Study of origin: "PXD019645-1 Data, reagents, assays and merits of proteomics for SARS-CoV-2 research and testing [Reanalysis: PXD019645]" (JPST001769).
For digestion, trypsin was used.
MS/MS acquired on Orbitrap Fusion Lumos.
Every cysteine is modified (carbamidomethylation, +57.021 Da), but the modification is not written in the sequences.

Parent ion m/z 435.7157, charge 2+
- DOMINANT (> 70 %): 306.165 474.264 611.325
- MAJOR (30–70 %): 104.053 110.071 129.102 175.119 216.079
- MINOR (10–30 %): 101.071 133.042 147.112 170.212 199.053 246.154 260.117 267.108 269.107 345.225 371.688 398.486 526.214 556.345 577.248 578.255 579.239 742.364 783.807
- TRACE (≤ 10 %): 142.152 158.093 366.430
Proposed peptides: {"GAMHEVAR": 0.99}
Modified residues: none
Formula: C35H59N13O11S
Matched peaks: 175.119 = y1 | 246.154 = y2 | 345.225 = y3 | 474.264 = y4 | 611.325 = y5 | 306.165 = y5 2+ | 742.364 = y6 | 371.688 = y6 2+ | 526.214 = b5 | 158.093 = y1-NH3 | 101.071 = a2 | 267.108 = internal HE | 269.107 = internal MH | 104.053 = Imm-M | 110.071 = Imm-H